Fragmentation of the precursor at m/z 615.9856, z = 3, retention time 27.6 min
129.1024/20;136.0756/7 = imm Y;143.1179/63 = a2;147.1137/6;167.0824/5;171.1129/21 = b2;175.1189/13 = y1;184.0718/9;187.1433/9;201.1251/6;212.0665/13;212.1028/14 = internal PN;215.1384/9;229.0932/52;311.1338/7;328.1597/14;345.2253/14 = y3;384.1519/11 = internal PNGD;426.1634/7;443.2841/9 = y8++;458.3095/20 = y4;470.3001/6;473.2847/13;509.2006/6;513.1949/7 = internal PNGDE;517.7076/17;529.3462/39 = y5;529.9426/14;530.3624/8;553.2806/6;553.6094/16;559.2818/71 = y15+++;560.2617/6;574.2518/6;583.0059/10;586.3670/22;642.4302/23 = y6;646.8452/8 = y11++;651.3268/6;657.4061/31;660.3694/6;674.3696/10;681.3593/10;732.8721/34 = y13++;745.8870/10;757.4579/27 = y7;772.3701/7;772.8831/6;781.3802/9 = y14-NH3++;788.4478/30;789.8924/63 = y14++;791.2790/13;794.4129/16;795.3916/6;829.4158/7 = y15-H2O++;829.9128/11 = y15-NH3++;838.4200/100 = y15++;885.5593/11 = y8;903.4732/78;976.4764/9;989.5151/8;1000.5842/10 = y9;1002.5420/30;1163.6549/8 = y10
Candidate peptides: {"AVPNGDEYDKDIALGIR": 0.99}
Modified residues: none | Formula: C80H128N22O28 | Calculated monoisotopic mass: 1844.9268 Da | Error: +4.4 ppm | Matched intensity: 52% | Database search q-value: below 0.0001 | Source protein: Peptidase S8 and S53 subtilisin kexin sedolisin (Celly_1303, F0RH90) | Observed mass: 1844.935 Da | Order not shown by the fragments: A1-V2, G5-D6, G15-I16
Likely co-fragmented peptide: NNVDMALNIAR/2 at m/z 615.82, with 229.0932: b2, 328.1597: b3, 473.2847: y4, 586.3670: y5, 657.4061: y6, 788.4478: y7, 903.4732: y8, 1002.5420: y9

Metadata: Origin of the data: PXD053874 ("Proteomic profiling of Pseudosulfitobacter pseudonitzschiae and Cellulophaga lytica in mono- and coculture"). The study's record names Cellulophaga lytica and Pseudosulfitobacter pseudonitzschiae. Protein cleavage by trypsin. Instrument: Orbitrap Exploris 480; fragmentation: HCD.